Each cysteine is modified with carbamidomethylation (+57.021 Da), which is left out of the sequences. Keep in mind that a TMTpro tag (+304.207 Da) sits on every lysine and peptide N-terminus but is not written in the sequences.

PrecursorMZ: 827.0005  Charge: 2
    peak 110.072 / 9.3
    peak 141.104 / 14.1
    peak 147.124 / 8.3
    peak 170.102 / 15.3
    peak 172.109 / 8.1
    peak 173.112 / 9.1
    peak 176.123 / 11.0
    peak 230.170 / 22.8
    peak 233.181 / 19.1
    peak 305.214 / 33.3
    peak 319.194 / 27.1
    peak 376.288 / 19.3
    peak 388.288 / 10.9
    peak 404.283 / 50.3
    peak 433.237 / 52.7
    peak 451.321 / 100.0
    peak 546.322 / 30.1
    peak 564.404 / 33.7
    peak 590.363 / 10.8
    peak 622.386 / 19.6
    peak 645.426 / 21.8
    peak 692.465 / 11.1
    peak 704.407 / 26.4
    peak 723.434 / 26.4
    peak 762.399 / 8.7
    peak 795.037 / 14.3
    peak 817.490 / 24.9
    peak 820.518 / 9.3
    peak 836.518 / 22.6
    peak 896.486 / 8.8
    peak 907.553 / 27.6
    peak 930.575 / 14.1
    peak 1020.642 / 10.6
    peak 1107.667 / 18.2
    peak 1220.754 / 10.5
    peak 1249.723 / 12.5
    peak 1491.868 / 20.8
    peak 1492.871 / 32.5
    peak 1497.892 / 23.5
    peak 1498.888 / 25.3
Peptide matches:
1) VWNIITGNK - very strong, 99%
Theoretical neutral mass: 1651.9907 Da; Intensity explained: 41%; From protein: Apoptotic protease-activating factor 1 (APAF1, O14727); Species: Homo sapiens; Measured neutral mass: 1651.986 Da; Order taken from the database: G7-N8
Peak assignments: {"451.321": "y1", "622.386": "y3", "723.434": "y4", "836.518": "y5", "1249.723": "y8", "404.283": "b1", "590.363": "b2", "704.407": "b3", "817.490": "b4", "930.575": "b5", "376.288": "a1", "305.214": "intact tag"}

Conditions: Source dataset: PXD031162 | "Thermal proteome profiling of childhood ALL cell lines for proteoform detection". Material from Homo sapiens was analysed. The sample: material: cells; health: childhood B cell precursor acute lymphoblastic leukemia; extract: soluble protein after heat treatment; fraction: 57. Proteolytic enzyme: trypsin. The peptide ions were fragmented by HCD; the mass spectrometer was Q Exactive HF.